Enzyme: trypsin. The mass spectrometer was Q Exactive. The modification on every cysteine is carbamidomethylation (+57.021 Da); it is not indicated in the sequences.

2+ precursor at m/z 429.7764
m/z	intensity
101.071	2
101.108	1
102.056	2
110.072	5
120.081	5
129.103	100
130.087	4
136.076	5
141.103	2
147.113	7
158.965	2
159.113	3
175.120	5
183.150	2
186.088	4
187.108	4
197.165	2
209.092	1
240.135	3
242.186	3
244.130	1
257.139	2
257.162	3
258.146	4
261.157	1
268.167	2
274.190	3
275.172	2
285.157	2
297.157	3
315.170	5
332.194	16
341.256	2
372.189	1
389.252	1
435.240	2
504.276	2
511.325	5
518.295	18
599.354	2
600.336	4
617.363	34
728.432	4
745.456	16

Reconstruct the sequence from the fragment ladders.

From precursor m/z 429.7764 and charge 2+, the neutral mass comes to 857.538 Da.

y ladder as read from the C-terminus, with water plus a proton (19.018) as the base:
y1 147.113: +128.095 = K
y2 275.172: +128.059 = Q
y3 332.194: +57.022 = G
y5 518.295: +186.101 = possibly S + V
y6 617.363: +99.068 = V
y7 745.456: +128.093 = K
The last y ion falls 113.09 short of MH+, which corresponds to L/I

b ions: N-terminus first, starting mass one proton (1.007):
b2 242.186: +241.179 = possibly K + L/I
b3 341.256: +99.070 = V

From these steps alone: LKV{186.101}GQK. Leu and Ile weigh the same, so both are written L.

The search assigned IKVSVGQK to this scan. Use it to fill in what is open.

186.101: SV, 186.100 by calculation
Calculated mass 857.533 Da; observed 857.538 Da.

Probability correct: 0.99
Peak identities: imm(Q) at 101.071; imm(K) at 101.108; y1-H2O at 129.103; y1-NH3 at 130.087; y1 at 147.113; int. VS-CO at 159.113; int. GQ at 186.088; int. VS at 187.108; b2 at 242.186; int. SVG at 244.130; y2-H2O at 257.162; y2-NH3 at 258.146; y2 at 275.172; int. VGQ at 285.157; y3-NH3 at 315.170; y3 at 332.194; b3 at 341.256; int. SVGQ at 372.189; y5 at 518.295; y6-H2O at 599.354; y6-NH3 at 600.336; y6 at 617.363; y7-NH3 at 728.432; y7 at 745.456